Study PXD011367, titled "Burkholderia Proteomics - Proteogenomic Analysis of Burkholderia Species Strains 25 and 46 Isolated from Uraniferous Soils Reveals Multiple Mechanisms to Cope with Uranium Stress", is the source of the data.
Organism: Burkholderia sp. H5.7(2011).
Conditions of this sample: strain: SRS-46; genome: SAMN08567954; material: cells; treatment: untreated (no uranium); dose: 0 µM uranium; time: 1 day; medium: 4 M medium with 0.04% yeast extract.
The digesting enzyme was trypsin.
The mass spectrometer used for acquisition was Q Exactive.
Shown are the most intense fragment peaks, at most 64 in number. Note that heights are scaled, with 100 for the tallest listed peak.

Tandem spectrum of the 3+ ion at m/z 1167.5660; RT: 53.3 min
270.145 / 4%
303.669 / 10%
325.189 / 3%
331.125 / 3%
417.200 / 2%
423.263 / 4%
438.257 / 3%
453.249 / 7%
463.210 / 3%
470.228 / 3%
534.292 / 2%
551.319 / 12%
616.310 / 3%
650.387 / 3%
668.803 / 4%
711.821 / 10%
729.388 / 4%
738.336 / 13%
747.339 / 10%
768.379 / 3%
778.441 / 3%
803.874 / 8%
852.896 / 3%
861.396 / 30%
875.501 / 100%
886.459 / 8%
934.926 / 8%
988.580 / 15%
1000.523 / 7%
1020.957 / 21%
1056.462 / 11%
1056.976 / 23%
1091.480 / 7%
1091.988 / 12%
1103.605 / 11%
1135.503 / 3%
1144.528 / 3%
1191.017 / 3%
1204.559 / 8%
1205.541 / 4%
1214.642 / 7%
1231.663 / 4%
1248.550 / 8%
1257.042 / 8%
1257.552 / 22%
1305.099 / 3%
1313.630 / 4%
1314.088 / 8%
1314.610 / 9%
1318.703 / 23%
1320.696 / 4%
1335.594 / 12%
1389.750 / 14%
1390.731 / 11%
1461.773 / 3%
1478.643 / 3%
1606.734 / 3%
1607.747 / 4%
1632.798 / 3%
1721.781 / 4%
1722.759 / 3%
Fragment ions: 875.501 = y8, 861.396 = b16++, 1318.703 = y12, 1257.552 = b24++ isotope, 1020.957 = b19++, 988.580 = y9, 1389.750 = y13, 738.336 = b14-H2O++, 1091.988 = b21++, 1335.594 = b12, 551.319 = y4, 1103.605 = y10, 1056.462 = b20++, 711.821 = b13++, 747.339 = b14++, 1257.042 = b24++, 803.874 = b15++, 1248.550 = b24-NH3++, 934.926 = b17++, 1204.559 = b11, 1091.480 = b10, 453.249 = internal PGAVQ, 1214.642 = y11-NH3, 423.263 = y3, 1607.747 = b15 isotope, 1721.781 = b16, 1231.663 = y11, 270.145 = b3-H2O, 1191.017 = b23-NH3++, 650.387 = y5, 1632.798 = y16, 331.125 = internal SQD, 1305.099 = b25-NH3++, 1135.503 = b22++, 1606.734 = b15, 616.310 = internal PGAVQY, 325.189 = internal PGAV, 470.228 = b5-H2O, 438.257 = y8++, 778.441 = y7, 417.200 = b4, 534.292 = y4-NH3
Likeliest peptide: STVEAEEAHHLMSALDFGDAASQDIPGAVQYLK, 99%
Modifications: none | Molecular formula: C152H234N40O53S | Monoisotopic mass: 3499.6566 Da | Backbone bonds with an ion: 20 of 32 | Neutral mass: 3499.676 Da | Order not fixed by the main ion series: S1-E4, A5-H10, G18-D19, G27-A28, Y31-K33